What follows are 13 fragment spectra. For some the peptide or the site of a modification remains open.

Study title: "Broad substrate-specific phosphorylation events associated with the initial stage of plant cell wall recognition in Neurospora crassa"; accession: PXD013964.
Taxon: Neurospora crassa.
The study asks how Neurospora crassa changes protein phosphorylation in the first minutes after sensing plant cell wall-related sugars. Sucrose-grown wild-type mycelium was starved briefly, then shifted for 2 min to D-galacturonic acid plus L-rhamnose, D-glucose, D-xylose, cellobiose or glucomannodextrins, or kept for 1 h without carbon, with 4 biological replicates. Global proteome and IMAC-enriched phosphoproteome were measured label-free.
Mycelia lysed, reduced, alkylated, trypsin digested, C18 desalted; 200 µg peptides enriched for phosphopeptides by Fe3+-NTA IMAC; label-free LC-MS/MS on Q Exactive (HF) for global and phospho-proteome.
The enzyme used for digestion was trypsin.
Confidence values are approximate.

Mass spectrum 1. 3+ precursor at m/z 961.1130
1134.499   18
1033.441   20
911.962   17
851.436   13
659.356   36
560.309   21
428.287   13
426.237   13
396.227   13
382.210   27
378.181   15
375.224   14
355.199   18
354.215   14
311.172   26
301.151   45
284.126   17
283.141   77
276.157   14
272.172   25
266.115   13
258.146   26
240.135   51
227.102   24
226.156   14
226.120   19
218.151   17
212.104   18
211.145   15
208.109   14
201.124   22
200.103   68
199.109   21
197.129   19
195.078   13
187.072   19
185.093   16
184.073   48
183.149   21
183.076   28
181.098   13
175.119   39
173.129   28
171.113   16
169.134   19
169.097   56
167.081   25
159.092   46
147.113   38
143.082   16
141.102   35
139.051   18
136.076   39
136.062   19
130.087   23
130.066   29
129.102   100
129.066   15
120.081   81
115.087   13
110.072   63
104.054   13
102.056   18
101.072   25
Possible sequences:
#1 AQTVPEKAWS[Phospho]IGVGELTDDQDGQVEK selected as M+1	fairly confident, 85%
Elemental formula: C120H191N32O48P
Explained intensity: 40%
From protein: Kinase (NCU03546, Q1K5C9)
What each peak is:
* 101.072 = immonium Q
* 102.056 = immonium E
* 129.102 = y1-H2O
* 130.066 = y2-NH3++
* 130.087 = y1-NH3
* 147.113 = y1
* 159.092 = immonium W
* 183.076 = b2-NH3
* 200.103 = b2
* 258.146 = y2-H2O
* 276.157 = y2
* 283.141 = b3-H2O
* 284.126 = b3-NH3
* 301.151 = b3
* 355.199 = int. PEK
* 375.224 = y3
* 382.210 = b4-H2O
* 426.237 = int. QTVP
* 560.309 = y5
* 1033.441 = y9
* 1134.499 = y10

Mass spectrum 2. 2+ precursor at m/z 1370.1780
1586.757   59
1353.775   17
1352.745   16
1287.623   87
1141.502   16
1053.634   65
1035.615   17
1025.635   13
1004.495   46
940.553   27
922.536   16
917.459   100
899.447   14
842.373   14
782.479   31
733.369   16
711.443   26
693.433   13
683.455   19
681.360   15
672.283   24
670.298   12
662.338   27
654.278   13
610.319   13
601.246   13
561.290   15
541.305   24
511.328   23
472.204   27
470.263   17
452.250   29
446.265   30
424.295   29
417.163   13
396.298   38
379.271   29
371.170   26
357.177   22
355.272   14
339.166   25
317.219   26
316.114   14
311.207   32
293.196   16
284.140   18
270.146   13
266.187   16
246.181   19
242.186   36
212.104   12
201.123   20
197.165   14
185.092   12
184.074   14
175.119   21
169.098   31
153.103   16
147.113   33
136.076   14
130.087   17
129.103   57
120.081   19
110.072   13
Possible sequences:
#1 KLS[Phospho]ISSIASALPAMPWSPSATDEAVK selected as M+2	tentative, 40%
#2 KLSIS[Phospho]SIASALPAMPWSPSATDEAVK selected as M+2	doubtful, 30%
#3 KLSISS[Phospho]IASALPAMPWSPSATDEAVK selected as M+2	doubtful, 20%
#4 KLSISSIAS[Phospho]ALPAMPWSPSATDEAVK selected as M+2	doubtful, 10%
Localization is not certain.
From protein: GTPase-activating protein GYP5 (NCU08499, Q7RUP0)
What each peak is, assuming the first:
* 129.103 = y1-H2O
* 130.087 = y1-NH3
* 147.113 = y1
* 169.098 = int. PA
* 185.092 = int. SP
* 201.123 = int. IS
* 242.186 = b2
* 246.181 = y2
* 284.140 = int. PW
* 311.207 = b3-H3PO4
* 316.114 = int. DEA
* 317.219 = y3
* 357.177 = int. PSAT
* 371.170 = int. PWS
* 417.163 = int. ATDE
* 424.295 = b4-H3PO4
* 446.265 = y4
* 472.204 = int. PSATD
* 511.328 = b5-H3PO4
* 561.290 = y5
* 601.246 = int. PSATDE
* 662.338 = y6
* 711.443 = b7-H3PO4
* 733.369 = y7
* 782.479 = b8-H3PO4
* 899.447 = y9-H2O
* 917.459 = y9
* 940.553 = b10-H3PO4
* 1004.495 = y10
* 1053.634 = b11-H3PO4
* 1287.623 = y12
* 1586.757 = y15

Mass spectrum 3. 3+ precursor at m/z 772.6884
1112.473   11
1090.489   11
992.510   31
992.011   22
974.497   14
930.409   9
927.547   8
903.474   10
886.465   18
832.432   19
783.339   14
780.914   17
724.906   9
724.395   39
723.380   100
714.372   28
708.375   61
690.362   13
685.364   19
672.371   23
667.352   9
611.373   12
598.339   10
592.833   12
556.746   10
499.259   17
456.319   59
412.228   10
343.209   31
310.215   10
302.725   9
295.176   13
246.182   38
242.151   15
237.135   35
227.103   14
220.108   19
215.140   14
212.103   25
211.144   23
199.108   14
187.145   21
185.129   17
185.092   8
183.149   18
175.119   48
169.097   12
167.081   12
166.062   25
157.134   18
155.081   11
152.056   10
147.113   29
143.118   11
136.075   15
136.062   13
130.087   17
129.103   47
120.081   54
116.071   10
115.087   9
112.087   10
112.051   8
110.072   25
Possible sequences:
#1 TLGPHTTPSS[Phospho]ALAAFSVSS[Phospho]PAR selected as M+1	doubtful, 35%
#2 TLGPHTTPS[Phospho]SALAAFSVSS[Phospho]PAR selected as M+1	doubtful, 35%
#3 TLGPHTT[Phospho]PSSALAAFSVSS[Phospho]PAR selected as M+1	doubtful, 15%
#4 TLGPHT[Phospho]TPSSALAAFSVSS[Phospho]PAR selected as M+1	doubtful, 5%
Localization is not certain.
From protein: HECT-type E3 ubiquitin transferase (NCU09866, V5IM79)
What each peak is, assuming the first:
* 110.072 = immonium H
* 112.087 = immonium R-NH3
* 120.081 = immonium F
* 175.119 = y1
* 187.145 = a2
* 215.140 = b2
* 343.209 = y3
* 412.228 = y4-H3PO4
* 499.259 = y5-H3PO4
* 556.746 = b11-H2O++
* 685.364 = y7-H3PO4
* 690.362 = b7-H2O
* 708.375 = b7
* 783.339 = y7
* 832.432 = y8-H3PO4
* 903.474 = y9-H3PO4
* 930.409 = y8
* 974.497 = y10-H3PO4
* 1112.473 = b11-H2O

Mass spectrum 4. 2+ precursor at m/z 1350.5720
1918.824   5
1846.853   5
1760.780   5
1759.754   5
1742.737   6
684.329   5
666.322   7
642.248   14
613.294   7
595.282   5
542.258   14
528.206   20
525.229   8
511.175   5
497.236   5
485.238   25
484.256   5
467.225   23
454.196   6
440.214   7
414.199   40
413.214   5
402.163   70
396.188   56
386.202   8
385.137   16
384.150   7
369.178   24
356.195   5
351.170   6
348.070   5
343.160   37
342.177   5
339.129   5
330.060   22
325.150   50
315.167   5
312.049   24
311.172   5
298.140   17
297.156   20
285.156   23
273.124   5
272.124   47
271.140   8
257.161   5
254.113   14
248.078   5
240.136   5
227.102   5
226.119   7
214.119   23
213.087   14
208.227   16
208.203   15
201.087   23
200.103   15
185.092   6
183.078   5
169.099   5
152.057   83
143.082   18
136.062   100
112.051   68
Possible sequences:
#1 EAAAAAQAGTPTTSHSHQEINGS[Phospho]PDGN selected as M+1	leaning, 70%
#2 EAAAAAQAGTPTTSHS[Phospho]HQEINGSPDGN selected as M+1	doubtful, 10%
Localization is not certain.
What each peak is, assuming the first:
* 143.082 = int. AA
* 183.078 = b2-H2O
* 185.092 = int. PD-CO
* 200.103 = int. AQ
* 201.087 = b2
* 213.087 = int. PD
* 214.119 = int. AAA
* 254.113 = b3-H2O
* 271.140 = int. AAQ
* 272.124 = b3
* 285.156 = int. ING
* 315.167 = a4
* 325.150 = b4-H2O
* 342.177 = int. AAAQ
* 343.160 = b4
* 384.150 = y4-H2O
* 385.137 = y4-NH3
* 386.202 = a5
* 396.188 = b5-H2O
* 402.163 = y4
* 414.199 = b5
* 467.225 = b6-H2O
* 485.238 = b6
* 528.206 = y6-H3PO4
* 595.282 = b7-H2O
* 613.294 = b7
* 642.248 = y7-H3PO4
* 666.322 = b8-H2O
* 684.329 = b8
* 1759.754 = y17-H3PO4
* 1846.853 = b19

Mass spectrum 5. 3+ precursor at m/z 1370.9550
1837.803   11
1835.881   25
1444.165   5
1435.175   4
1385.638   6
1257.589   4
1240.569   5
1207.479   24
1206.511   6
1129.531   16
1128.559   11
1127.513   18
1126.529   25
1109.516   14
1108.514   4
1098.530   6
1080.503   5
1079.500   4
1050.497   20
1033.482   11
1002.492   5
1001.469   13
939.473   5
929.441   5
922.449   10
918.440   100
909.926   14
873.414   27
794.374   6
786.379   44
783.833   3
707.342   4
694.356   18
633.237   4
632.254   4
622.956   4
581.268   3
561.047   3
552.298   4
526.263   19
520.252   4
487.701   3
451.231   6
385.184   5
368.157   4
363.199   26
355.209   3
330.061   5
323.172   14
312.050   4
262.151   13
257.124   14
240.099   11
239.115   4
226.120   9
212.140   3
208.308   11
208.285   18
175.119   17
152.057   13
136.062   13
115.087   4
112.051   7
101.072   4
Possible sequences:
#1 QS[Phospho]PTRPNEYAPPQSQQQQQPPQQQQQQSPYYTSR selected as M+2	tentative, 60%
#2 QS[Phospho]PTRPNEYAPPQSQQQQQ[Deamidated]PPQQQQQQSPYYTSR selected as M+1	doubtful, 5%
The extra dalton could be deamidation or an isotope peak.
What each peak is, assuming the first:
* 101.072 = a1
* 175.119 = y1
* 226.120 = int. PQ
* 257.124 = int. QQ
* 262.151 = y2
* 323.172 = int. PPQ
* 355.209 = int. PTR
* 363.199 = y3
* 385.184 = y6-NH3++
* 451.231 = int. QQPP
* 526.263 = y4
* 632.254 = b5-H2O
* 633.237 = b5-NH3
* 786.379 = y6
* 873.414 = y7
* 909.926 = y15-NH3++
* 918.440 = y15++
* 1001.469 = y8
* 1126.529 = b10-H3PO4
* 1129.531 = y9
* 1207.479 = b10-NH3
* 1240.569 = y10-NH3
* 1257.589 = y10
* 1385.638 = y11
* 1835.881 = y15

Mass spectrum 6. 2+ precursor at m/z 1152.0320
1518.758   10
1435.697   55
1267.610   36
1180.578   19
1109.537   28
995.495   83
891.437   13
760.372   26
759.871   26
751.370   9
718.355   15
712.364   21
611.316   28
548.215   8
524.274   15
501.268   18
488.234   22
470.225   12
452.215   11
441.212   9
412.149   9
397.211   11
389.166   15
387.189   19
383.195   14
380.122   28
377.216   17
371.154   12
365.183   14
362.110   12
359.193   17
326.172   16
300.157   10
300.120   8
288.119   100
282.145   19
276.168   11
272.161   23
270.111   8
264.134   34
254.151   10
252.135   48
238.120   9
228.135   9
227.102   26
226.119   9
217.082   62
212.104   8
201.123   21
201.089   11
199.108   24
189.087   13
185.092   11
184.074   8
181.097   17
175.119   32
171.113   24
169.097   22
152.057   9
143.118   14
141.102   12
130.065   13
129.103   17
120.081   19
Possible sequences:
#1 SEAVTPTT[Phospho]PASANPWTSFTTR selected as M+1	fairly confident, 90%
Elemental formula: C97H149N26O37P
Explained intensity: 72%
From protein: Glycogenin (gnn, V5ILS6)
What each peak is:
* 120.081 = immonium F
* 141.102 = int. PA-CO
* 143.118 = int. AV-CO
* 169.097 = int. PA
* 171.113 = int. AV
* 175.119 = y1
* 181.097 = int. TP-H2O
* 189.087 = a2
* 199.108 = int. TP
* 201.089 = int. EA
* 201.123 = int. VT
* 212.104 = int. NP
* 217.082 = b2
* 254.151 = int. AVT-H2O
* 270.111 = b3-H2O
* 272.161 = int. AVT
* 276.168 = y2
* 282.145 = int. EAV-H2O
* 288.119 = b3
* 300.157 = int. EAV
* 359.193 = a4
* 362.110 = int. PTT[Phospho]-H2O
* 377.216 = y3
* 380.122 = int. PTT[Phospho]
* 387.189 = b4
* 441.212 = int. PASAN
* 470.225 = b5-H2O
* 488.234 = b5
* 548.215 = int. PTT[Phospho]PA
* 611.316 = y5
* 712.364 = y6
* 718.355 = y13++
* 759.871 = y14-H3PO4++
* 760.372 = y14-H3PO4++ isotope
* 995.495 = y8
* 1109.537 = y9
* 1180.578 = y10
* 1267.610 = y11
* 1435.697 = y13

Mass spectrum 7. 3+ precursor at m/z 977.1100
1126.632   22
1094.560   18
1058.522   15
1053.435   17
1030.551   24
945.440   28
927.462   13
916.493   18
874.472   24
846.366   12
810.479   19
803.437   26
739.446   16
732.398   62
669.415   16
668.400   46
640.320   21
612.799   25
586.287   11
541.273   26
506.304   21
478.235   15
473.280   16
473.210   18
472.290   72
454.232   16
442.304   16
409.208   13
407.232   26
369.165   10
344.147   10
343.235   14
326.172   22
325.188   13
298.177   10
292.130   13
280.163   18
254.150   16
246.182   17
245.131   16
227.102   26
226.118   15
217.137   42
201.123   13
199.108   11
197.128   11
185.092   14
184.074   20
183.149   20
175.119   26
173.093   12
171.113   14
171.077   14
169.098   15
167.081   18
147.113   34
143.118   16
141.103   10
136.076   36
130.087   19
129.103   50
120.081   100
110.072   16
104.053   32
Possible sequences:
#1 MLDNKDEVLTTMAGS[Phospho]FGYAAPEVM[Oxidation]LK selected as M+2	tentative, 55%
#2 MLDNKDEVLTT[Phospho]MAGSFGYAAPEVM[Oxidation]LK selected as M+2	doubtful, 20%
#3 MLDNKDEVLT[Phospho]TMAGSFGYAAPEVM[Oxidation]LK selected as M+2	doubtful, 15%
Localization is not certain.
From protein: calcium/calmodulin-dependent protein kinase (camk-1, V5IQT6)
What each peak is, assuming the first:
* 104.053 = immonium M
* 120.081 = immonium F
* 129.103 = y1-H2O
* 130.087 = y1-NH3
* 136.076 = immonium Y
* 147.113 = y1
* 217.137 = a2
* 245.131 = b2
* 292.130 = int. GYA
* 326.172 = int. PEV
* 343.235 = y3-CH4SO
* 344.147 = int. DEV
* 407.232 = y3
* 442.304 = y4-CH4SO
* 473.210 = int. PEVM[Oxidation]
* 506.304 = y4
* 612.799 = y11-NH3++
* 668.400 = y6-CH4SO
* 732.398 = y6
* 803.437 = y7
* 810.479 = y8-CH4SO
* 846.366 = b7
* 874.472 = y8
* 945.440 = b8
* 1058.522 = b9
* 1094.560 = y10

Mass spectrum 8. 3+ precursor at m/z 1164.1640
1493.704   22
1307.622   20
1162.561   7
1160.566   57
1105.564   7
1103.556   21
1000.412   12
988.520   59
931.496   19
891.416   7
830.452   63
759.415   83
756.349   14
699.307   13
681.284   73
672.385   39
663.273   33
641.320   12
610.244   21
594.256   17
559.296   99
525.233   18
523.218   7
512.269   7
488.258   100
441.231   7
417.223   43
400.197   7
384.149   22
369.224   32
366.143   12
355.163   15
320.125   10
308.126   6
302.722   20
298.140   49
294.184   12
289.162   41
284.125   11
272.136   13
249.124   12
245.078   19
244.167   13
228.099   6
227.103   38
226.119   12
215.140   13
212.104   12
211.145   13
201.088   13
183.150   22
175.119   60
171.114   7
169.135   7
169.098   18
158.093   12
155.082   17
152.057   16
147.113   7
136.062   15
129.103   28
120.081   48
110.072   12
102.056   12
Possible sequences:
#1 SSST[Phospho]GPEAPLTEAEDEDSIGEFGDGTASLAAQNR selected as M+1	doubtful, 25%
#2 SSS[Phospho]TGPEAPLTEAEDEDSIGEFGDGTASLAAQNR selected as M+1	doubtful, 20%
#3 SS[Phospho]STGPEAPLTEAEDEDSIGEFGDGTASLAAQNR selected as M+1	doubtful, 20%
#4 S[Phospho]SSTGPEAPLTEAEDEDSIGEFGDGTASLAAQNR selected as M+1	doubtful, 15%
Localization is not certain.
What each peak is, assuming the first:
* 102.056 = immonium E
* 120.081 = immonium F
* 155.082 = int. GP
* 158.093 = y1-NH3
* 169.098 = int. AP
* 171.114 = int. IG
* 175.119 = y1
* 183.150 = int. PL-CO
* 201.088 = int. EA
* 211.145 = int. PL
* 215.140 = int. LT
* 227.103 = int. PE
* 245.078 = int. ED
* 272.136 = y2-NH3
* 284.125 = int. GPE
* 289.162 = y2
* 298.140 = int. PEA
* 320.125 = int. FGD
* 355.163 = int. GPEA
* 400.197 = y3-NH3
* 417.223 = y3
* 488.258 = y4
* 512.269 = int. PLTEA
* 559.296 = y5
* 641.320 = int. PLTEAE
* 672.385 = y6
* 699.307 = b8-H3PO4
* 759.415 = y7
* 830.452 = y8
* 931.496 = y9
* 988.520 = y10
* 1103.556 = y11
* 1160.566 = y12
* 1307.622 = y13
* 1493.704 = y15

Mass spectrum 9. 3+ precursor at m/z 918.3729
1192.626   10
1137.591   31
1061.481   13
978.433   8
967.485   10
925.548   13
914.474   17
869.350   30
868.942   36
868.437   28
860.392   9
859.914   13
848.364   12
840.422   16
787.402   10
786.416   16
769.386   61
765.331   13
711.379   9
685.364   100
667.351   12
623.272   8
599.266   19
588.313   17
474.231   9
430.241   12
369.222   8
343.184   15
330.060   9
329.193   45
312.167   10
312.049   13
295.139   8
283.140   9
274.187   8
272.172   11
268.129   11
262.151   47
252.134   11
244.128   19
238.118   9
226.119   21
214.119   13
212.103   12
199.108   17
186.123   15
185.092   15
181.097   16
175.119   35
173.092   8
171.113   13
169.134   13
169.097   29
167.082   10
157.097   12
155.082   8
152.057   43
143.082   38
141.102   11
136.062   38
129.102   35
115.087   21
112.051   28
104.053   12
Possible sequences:
#1 AAAPSWGHEAT[Phospho]PNADS[Phospho]DGATPSATPGR selected as M+1	leaning, 80%
What each peak is:
* 115.087 = a2
* 143.082 = b2
* 175.119 = y1
* 186.123 = a3
* 214.119 = b3
* 283.140 = int. PNA
* 312.167 = y3-NH3
* 329.193 = y3
* 343.184 = y7++
* 430.241 = y4
* 588.313 = y6
* 667.351 = y7-H2O
* 685.364 = y7
* 769.386 = y8-NH3
* 786.416 = y8
* 840.422 = y9-NH3
* 914.474 = y10
* 978.433 = b10
* 1061.481 = b11-H3PO4

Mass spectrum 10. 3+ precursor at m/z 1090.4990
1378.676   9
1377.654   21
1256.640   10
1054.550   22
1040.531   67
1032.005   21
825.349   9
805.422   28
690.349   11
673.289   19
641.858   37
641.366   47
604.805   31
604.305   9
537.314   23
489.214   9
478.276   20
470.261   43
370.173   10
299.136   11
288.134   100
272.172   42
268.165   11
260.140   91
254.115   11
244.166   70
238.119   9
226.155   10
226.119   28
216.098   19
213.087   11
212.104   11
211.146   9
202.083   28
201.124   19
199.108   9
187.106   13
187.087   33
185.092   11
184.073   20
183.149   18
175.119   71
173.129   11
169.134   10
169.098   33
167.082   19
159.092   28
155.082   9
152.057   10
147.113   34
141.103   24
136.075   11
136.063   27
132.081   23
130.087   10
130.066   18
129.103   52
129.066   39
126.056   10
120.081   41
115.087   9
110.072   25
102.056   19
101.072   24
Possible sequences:
#1 TWNSSTGSNQNTSTTLLS[Phospho]TVSESPTHPEPK selected as M+1	doubtful, 30%
#2 TWNSSTGSNQNTSTTLLSTVSES[Phospho]PTHPEPK selected as M+1	doubtful, 20%
#3 TWNSSTGSNQNTSTTLLST[Phospho]VSESPTHPEPK selected as M+1	doubtful, 20%
#4 TWNSSTGSNQNTSTTLLSTVS[Phospho]ESPTHPEPK selected as M+1	doubtful, 10%
Localization is not certain.
What each peak is, assuming the first:
* 101.072 = immonium Q
* 102.056 = immonium E
* 110.072 = immonium H
* 129.103 = y1-H2O
* 130.087 = y1-NH3
* 147.113 = y1
* 159.092 = immonium W
* 187.106 = y3++
* 226.155 = y2-H2O
* 244.166 = y2
* 260.140 = a2
* 288.134 = b2
* 470.261 = y4
* 489.214 = b4
* 604.305 = y11++
* 604.805 = y11++ isotope
* 690.349 = y6-H2O
* 805.422 = y7
* 1377.654 = y13-H3PO4

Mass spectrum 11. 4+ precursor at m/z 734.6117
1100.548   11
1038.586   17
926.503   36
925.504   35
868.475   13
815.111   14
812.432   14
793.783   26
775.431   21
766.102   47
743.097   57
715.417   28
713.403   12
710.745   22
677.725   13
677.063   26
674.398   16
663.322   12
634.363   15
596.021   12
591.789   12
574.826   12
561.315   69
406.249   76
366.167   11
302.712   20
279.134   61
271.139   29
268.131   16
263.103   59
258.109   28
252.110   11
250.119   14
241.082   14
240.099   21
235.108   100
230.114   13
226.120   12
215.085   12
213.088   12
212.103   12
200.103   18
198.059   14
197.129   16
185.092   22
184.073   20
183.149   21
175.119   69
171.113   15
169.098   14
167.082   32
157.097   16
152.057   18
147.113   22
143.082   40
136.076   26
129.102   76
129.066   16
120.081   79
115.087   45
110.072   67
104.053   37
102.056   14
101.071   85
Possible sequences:
#1 DFMM[Oxidation]S[Phospho]PTGSVISRPPLPVDANRPVVR selected as M+1	tentative, 45%
#2 DFM[Oxidation]MS[Phospho]PTGSVISRPPLPVDANRPVVR selected as M+1	doubtful, 15%
#3 DFMM[Oxidation]SPTGS[Phospho]VISRPPLPVDANRPVVR selected as M+1	doubtful, 5%
Localization is not certain.
What each peak is, assuming the first:
* 104.053 = immonium M
* 120.081 = immonium F
* 175.119 = y1
* 235.108 = a2
* 263.103 = b2
* 406.249 = y7++
* 596.021 = y16+++
* 677.063 = y19+++
* 710.745 = y20+++
* 715.417 = y13++
* 743.097 = y21+++

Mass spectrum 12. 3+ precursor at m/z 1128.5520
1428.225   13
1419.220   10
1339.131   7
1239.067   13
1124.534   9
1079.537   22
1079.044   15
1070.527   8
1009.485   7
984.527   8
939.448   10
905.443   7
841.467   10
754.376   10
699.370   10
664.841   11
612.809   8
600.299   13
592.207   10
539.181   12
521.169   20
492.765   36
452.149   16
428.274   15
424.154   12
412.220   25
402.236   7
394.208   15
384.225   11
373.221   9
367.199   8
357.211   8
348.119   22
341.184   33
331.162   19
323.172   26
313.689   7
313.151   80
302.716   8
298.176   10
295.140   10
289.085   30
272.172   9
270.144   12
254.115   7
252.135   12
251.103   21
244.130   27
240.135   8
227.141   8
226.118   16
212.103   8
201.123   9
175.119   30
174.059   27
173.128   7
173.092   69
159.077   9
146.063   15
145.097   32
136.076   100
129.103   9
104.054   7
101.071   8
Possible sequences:
#1 TAASVPSSSLQVPSTQSSIQPQFDSLGSS[Phospho]PRR selected as M+1	leaning, 70%
#2 TAASVPSSSLQVPSTQSSIQPQFDSLGS[Phospho]SPRR selected as M+1	doubtful, 10%
#3 TAASVPSSSLQVPSTQSSIQPQFDS[Phospho]LGSSPRR selected as M+1	doubtful, 5%
Localization is not certain.
From protein: Sulfate transporter (NCU02632, Q7SDH8)
What each peak is, assuming the first:
* 101.071 = immonium Q
* 145.097 = a2
* 173.092 = b2
* 175.119 = y1
* 226.118 = b3-H2O
* 244.130 = b3
* 313.151 = b4-H2O
* 331.162 = b4
* 412.220 = b5-H2O
* 428.274 = y3
* 600.299 = int. PSSSLQ
* 664.841 = y12-H3PO4++
* 841.467 = y8-H3PO4
* 939.448 = y8
* 1079.044 = y20-H3PO4++
* 1079.537 = y20-H3PO4++ isotope
* 1428.225 = y27-H3PO4++

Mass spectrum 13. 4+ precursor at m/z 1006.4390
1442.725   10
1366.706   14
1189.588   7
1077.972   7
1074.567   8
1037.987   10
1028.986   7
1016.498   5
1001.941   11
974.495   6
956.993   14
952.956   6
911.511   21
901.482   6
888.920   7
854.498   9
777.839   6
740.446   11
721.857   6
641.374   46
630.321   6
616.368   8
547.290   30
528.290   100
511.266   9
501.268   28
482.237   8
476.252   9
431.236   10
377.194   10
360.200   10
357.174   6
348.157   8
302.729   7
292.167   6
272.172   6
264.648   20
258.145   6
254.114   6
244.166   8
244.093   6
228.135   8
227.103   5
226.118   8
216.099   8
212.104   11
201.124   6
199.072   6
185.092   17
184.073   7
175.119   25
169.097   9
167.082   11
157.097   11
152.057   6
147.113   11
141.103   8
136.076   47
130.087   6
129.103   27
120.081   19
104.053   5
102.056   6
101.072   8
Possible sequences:
#1 GYRPPSS[Phospho]QISYGGNRSSGAST[Phospho]PNYGMDYGNVLPAGQR selected as M+1	doubtful, 15%
#2 GYRPPS[Phospho]SQISYGGNRSSGAST[Phospho]PNYGMDYGNVLPAGQR selected as M+1	doubtful, 15%
#3 GYRPPSSQIS[Phospho]YGGNRSSGAST[Phospho]PNYGMDYGNVLPAGQR selected as M+1	doubtful, 10%
#4 GYRPPSS[Phospho]QISYGGNRSSGAS[Phospho]TPNYGMDYGNVLPAGQR selected as M+1	doubtful, 10%
Localization is not certain.
What each peak is, assuming the first:
* 101.072 = immonium Q
* 104.053 = immonium M
* 136.076 = immonium Y
* 141.103 = int. PA-CO
* 157.097 = int. PS-CO
* 167.082 = int. PS-H2O
* 169.097 = int. PA
* 175.119 = y1
* 185.092 = int. PS
* 201.124 = int. IS
* 212.104 = int. PN
* 216.099 = int. SGA
* 226.118 = int. PAG
* 264.648 = y5++
* 360.200 = y3
* 377.194 = b3
* 431.236 = y4
* 511.266 = y5-NH3
* 528.290 = y5
* 641.374 = y6
* 740.446 = y7
* 888.920 = b17-H3PO4++
* 911.511 = y9
* 952.956 = b19-H3PO4++
* 1001.941 = b19++
* 1074.567 = y10
* 1189.588 = y11